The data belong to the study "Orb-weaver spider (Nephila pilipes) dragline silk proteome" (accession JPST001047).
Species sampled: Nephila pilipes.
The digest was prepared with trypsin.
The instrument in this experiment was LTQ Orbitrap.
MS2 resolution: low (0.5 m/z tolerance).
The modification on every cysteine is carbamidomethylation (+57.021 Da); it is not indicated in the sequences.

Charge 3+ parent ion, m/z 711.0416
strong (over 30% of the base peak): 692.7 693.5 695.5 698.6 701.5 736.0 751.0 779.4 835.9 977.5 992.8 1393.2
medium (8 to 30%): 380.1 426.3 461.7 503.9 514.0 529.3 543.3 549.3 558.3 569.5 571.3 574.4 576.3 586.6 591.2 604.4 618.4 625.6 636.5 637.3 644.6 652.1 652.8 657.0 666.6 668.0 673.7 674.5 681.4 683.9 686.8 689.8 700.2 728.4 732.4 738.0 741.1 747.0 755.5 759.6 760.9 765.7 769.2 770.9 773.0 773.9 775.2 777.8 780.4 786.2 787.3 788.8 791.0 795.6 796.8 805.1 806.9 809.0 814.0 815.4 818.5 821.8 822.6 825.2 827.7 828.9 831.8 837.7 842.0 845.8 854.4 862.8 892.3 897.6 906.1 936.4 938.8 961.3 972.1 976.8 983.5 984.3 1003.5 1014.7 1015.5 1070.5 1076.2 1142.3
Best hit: YLALLGPDGLECDGVANLIK [0.99]
Modifications: only the fixed ones
Chemical formula: C95H155N23O30S
Backbone bonds with an ion: 9 of 19
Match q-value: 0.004
Protein's organism: Nephila pilipes
Measured neutral mass: 2130.103 Da
Stretches of unproven order: Y1-L4, D8-C12, D13-G14, A16-L18
Ions assigned: {"558.3": "y5", "751.0": "y14^2", "779.4": "y15^2", "835.9": "y16^2", "574.4": "b5", "728.4": "b7", "652.1": "b12^2", "738.0": "b14^2", "936.4": "b18^2", "992.8": "b19^2", "693.5": "y13-18^2"}